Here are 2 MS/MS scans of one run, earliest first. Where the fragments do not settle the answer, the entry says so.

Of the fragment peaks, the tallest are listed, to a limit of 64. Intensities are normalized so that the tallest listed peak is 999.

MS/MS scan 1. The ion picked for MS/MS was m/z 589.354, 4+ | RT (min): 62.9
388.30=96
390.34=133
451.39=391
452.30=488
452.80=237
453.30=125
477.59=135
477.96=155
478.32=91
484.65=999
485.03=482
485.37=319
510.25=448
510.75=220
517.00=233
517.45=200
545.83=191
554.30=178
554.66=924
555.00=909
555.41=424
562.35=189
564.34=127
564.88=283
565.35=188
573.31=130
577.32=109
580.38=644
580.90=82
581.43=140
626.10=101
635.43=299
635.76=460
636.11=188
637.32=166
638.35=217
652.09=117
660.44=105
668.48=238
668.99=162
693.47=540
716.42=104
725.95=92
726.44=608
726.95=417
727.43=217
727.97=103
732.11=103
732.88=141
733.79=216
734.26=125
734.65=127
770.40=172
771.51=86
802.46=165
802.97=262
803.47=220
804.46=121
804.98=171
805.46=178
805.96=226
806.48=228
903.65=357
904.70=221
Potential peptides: no confident match
Observed mass: 2353.387 Da

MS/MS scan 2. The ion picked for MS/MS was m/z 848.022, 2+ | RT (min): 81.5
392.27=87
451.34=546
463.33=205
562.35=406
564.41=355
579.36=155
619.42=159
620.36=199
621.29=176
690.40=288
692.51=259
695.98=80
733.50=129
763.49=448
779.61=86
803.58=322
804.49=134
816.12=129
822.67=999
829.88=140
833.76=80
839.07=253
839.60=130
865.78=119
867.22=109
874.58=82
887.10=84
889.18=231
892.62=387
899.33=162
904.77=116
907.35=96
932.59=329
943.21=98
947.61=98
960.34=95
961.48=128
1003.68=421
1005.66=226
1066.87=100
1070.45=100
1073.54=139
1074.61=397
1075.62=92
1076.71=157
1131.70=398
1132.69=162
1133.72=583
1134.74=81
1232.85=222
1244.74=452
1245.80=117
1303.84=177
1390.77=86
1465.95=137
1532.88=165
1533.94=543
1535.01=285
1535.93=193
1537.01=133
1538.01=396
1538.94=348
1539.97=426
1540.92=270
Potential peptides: unassigned
Observed mass: 1694.029 Da

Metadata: Biological source: Macaca mulatta. Experimental condition: run type: fraction series; material: seminal fluid; mixed conditions: pre-THC, moderate THC, heavy THC and post-discontinuation samples plus pooled reference. Protease for the digest: trypsin. MS/MS acquired on Orbitrap Fusion. Fragment tolerance: 0.5 m/z.